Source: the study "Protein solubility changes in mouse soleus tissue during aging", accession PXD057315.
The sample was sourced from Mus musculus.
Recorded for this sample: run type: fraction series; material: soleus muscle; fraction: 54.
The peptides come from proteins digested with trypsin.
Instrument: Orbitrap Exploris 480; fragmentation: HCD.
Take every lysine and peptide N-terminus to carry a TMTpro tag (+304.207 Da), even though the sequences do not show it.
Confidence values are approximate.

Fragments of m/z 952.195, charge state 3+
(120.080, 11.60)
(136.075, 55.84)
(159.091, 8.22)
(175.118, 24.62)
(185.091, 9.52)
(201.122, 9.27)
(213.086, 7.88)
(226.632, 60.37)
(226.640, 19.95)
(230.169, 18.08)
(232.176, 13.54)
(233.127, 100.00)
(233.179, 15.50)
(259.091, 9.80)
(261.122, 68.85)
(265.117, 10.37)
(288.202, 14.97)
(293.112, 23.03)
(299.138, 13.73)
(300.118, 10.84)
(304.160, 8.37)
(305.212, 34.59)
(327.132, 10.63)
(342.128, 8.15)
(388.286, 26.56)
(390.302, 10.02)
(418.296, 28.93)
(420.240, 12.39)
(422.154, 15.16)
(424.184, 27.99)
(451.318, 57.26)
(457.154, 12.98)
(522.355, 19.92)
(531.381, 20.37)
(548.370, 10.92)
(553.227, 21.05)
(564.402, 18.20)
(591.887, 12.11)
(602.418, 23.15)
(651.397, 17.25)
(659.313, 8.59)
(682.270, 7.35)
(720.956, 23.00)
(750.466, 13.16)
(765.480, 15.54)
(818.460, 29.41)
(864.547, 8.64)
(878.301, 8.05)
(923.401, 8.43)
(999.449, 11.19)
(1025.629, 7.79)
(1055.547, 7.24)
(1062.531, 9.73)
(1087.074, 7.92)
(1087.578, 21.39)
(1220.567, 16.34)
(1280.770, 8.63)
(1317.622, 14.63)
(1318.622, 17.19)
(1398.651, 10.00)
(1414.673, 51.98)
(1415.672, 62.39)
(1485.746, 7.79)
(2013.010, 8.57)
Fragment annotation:
175.118: y1 +R
304.160: y2 +E
923.401: y7
1220.567: y10 +PTV
1317.622: y11 +P
659.313: y11++
1414.673: y12 +P
418.296: b1 +I
531.381: b2 +I
602.418: b3 +A
765.480: b4 +Y
864.547: b5 +V
720.956: b8++ +SGK
390.302: a1
136.075: immonium Y
159.091: immonium W
305.212: whole tag
1318.622: y11 13C
1415.672: y12 13C
Shortlist: {"IIAYVSGKPPPTVTWSMNER": 0.99}
Modifications: only the fixed ones
Chemical formula: C118[13C]14H210N28[15N]4O35S
Calculated mass: 2853.5708 Da
Matched intensity: 34%
Backbone bonds with an ion: 11 of 19
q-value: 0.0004
Source protein: Titin (Ttn, A2ASS6)
Measured neutral mass: 2853.563 Da
Order not shown by the fragments: S6-K8, P11-V13, T14-N18